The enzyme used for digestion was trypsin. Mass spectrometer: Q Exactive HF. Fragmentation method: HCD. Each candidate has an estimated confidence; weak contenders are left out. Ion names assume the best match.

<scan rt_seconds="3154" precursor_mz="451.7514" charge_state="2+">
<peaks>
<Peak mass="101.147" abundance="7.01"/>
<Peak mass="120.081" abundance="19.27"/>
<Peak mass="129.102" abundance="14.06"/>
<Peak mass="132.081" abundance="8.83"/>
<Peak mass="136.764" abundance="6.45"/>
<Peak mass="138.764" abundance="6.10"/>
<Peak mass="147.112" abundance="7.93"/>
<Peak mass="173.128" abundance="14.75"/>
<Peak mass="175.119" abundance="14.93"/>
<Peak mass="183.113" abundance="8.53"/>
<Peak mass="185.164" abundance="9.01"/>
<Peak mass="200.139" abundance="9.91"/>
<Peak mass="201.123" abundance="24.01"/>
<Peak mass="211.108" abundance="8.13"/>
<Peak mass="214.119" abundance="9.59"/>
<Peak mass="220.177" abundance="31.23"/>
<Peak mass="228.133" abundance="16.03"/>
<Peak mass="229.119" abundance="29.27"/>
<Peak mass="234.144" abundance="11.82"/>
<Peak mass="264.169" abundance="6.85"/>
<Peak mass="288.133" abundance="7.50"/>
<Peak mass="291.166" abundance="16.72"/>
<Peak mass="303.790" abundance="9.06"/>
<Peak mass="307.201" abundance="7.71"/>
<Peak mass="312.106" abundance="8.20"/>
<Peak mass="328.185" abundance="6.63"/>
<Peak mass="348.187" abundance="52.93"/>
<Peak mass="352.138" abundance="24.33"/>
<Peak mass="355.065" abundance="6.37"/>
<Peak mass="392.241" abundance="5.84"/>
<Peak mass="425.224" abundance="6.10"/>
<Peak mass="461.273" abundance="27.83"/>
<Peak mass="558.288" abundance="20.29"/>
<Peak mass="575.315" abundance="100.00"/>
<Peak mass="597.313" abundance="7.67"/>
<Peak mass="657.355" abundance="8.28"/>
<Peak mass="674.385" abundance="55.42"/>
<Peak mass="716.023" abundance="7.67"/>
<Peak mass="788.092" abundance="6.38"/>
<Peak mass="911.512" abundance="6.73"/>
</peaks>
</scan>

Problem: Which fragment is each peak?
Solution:
y1 +K 147.112
y4 +KEG 461.273
y5 +N 575.315
y6 +V 674.385
b2 +ID 229.119
b3 +V 328.185
y1-18 129.102
y5-17 558.288
y6-17 657.355
b2-18 211.108
a2 201.123
internal-VN 214.119

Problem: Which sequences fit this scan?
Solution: IDVNKEGK - fairly confident, 90%

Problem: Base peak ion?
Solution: m/z 575.315 is labelled y5, which refers to the last 5 residues (NKEGK), charge 1+.

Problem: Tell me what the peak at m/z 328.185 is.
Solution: m/z 328.185 is assigned as b3, that is, the first 3 residues (IDV), charge 1+.

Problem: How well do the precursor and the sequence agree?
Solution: The computed m/z is 451.7507; the error is therefore +1.5 ppm.

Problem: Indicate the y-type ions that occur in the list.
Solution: y1, y4, y5 and y6.